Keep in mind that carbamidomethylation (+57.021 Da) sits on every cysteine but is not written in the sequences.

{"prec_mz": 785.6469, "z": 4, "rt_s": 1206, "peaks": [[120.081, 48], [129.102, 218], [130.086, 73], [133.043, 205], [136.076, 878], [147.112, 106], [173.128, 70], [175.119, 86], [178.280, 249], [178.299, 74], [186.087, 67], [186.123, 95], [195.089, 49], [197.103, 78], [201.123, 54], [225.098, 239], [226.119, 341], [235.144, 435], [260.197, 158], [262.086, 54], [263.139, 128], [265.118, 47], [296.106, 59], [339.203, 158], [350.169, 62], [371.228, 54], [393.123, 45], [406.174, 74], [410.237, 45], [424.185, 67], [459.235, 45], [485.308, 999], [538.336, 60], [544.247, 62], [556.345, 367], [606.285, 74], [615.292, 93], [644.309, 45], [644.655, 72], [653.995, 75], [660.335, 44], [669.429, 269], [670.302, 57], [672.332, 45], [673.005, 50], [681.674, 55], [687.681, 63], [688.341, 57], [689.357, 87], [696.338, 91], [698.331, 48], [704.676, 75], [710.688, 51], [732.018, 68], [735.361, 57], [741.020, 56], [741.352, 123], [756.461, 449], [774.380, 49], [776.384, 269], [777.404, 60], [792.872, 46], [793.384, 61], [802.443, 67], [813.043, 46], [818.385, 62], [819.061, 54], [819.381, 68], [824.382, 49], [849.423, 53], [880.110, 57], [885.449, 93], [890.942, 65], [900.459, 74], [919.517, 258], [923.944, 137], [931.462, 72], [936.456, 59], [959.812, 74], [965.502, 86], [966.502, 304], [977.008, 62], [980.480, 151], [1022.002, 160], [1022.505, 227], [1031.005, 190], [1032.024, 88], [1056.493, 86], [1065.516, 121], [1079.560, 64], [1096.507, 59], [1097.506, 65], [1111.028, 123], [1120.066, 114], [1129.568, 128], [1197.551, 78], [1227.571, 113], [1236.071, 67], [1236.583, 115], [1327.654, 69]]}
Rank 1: YVSHGATGKGNDQVRFELTCYSLAPQIK 99%
Molecular formula: C138H215N39O43S
Theoretical neutral mass: 3138.5557 Da
Error: +0.9 ppm
Matched intensity: 68%
Backbone bonds with an ion: 16 of 27
Protein match: Argininosuccinate synthase (Ass1, P16460)
Location: 113-140
Precursor neutral mass: 3138.558 Da
Matched peaks: 485.308 (y4), 136.076 (imm Y), 756.461 (y7), 235.144 (a2), 556.345 (y5), 226.119 (int PQ), 776.384 (y13-H2O++), 669.429 (y6), 919.517 (y8), 225.098 (int SH), 1022.505 (b19-NH3++), 129.102 (y1-H2O), 133.043 (imm C(cam)), 1031.005 (b19++), 1022.002 (b19-H2O++), 260.197 (y2), 339.203 (int PQI), 980.480 (b18++), 923.944 (b17++), 263.139 (b2), 741.352 (b20+++ 13C), 1111.028 (b20++), 1236.583 (b22++ 13C), 1120.066 (y19++), 1227.571 (b22-NH3++), 147.112 (y1), 186.123 (int GK), 615.292 (b6), 197.103 (int SH-CO), 653.995 (b18+++), 959.812 (y26+++), 130.086 (y1-NH3), 173.128 (int SL-CO), 1236.071 (b22++), 1079.560 (y9), 687.681 (b19+++), 544.247 (b5), 977.008 (y16++), 350.169 (b3), 741.020 (b20+++), 201.123 (int SL), 262.086 (int TC), 371.228 (y3-NH3), 824.382 (b22+++), 195.089 (int HG), 698.331 (b7-H2O), 120.081 (imm F), 410.237 (int LAPQ)

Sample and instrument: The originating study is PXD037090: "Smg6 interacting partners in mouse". The biological material was derived from Mus musculus. Digest: trypsin. Fragmentation by HCD; spectra measured on LTQ Orbitrap Elite.